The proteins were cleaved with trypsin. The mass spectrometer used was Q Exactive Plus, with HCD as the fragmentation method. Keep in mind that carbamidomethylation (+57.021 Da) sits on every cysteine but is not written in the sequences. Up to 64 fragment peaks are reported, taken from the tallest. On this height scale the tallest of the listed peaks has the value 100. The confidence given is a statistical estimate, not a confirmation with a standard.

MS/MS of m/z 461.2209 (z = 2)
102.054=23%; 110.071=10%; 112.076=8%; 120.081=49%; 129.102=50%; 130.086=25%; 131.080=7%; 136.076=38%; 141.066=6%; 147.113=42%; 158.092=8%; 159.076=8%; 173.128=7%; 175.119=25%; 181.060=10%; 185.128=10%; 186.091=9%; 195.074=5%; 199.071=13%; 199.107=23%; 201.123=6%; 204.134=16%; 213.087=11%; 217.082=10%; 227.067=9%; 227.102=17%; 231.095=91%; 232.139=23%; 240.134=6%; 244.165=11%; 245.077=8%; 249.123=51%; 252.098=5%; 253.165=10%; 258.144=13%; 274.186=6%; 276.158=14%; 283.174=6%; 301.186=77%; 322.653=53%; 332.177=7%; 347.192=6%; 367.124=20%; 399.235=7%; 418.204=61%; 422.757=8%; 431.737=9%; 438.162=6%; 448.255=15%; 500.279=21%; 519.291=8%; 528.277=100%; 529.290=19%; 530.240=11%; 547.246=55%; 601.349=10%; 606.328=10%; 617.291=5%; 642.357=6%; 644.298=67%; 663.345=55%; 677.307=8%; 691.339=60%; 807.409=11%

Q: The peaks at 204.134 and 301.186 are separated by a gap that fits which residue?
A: Gap: 97.052 | Match: proline (P) | Residue mass: 97.053

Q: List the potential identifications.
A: EDASAFPGK - high

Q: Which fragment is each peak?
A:
m/z 102.054: a1+
m/z 120.081: imm(F)
m/z 129.102: y1-H2O+
m/z 130.086: y1-NH3+
m/z 147.113: y1+
m/z 204.134: y2+
m/z 217.082: a2+
m/z 227.067: b2-H2O+
m/z 245.077: b2+
m/z 283.174: y3-H2O+
m/z 301.186: y3+
m/z 448.255: y4+
m/z 519.291: y5+
m/z 606.328: y6+

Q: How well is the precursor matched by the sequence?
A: The m/z calculates to 461.2193, so the error is +3.6 ppm.